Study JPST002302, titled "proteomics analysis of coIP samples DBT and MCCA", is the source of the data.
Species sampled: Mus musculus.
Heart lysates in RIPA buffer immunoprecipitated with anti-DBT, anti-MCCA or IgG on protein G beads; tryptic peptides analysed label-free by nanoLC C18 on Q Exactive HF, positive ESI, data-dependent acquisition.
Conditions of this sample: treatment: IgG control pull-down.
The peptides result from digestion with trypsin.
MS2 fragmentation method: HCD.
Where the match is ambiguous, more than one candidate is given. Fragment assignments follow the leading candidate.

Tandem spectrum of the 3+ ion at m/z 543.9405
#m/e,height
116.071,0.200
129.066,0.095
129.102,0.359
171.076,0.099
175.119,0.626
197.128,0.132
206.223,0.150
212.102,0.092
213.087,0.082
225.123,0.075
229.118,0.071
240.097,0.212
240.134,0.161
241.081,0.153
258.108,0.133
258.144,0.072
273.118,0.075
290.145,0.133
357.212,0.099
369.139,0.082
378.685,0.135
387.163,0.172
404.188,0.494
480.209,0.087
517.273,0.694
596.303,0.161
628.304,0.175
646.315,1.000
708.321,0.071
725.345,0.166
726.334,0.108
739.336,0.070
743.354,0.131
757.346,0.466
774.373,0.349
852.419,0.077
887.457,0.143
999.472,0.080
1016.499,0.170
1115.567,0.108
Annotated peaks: 646.315 y5, 517.273 y4, 175.119 y1, 404.188 y3, 757.346 y6-NH3, 774.373 y6, 240.097 b2-H2O, 116.071 a1, 628.304 y5-H2O, 387.163 y3-NH3, 1016.499 y8, 725.345 b6-H2O, 240.134 EK-H2O internal, 596.303 b5-H2O, 241.081 b2-NH3, 887.457 y7, 378.685 y6-H2O++, 258.108 b2, 290.145 y2, 743.354 b6, 1115.567 y9, 726.334 b6-NH3, 357.212 EKV internal, 369.139 b3-H2O, 999.472 y8-NH3, 273.118 y2-NH3, 258.144 EK internal, 229.118 VE internal
Putative peptide: (+42.01)-TNEKVELQELNDR
Est. probability: 0.99
PTMs: acetylation on the N-terminus | Monoisotopic mass: 1628.8006 Da | Bond coverage: 10 of 12 | Order not shown by the fragments: T1-N2, E3-K4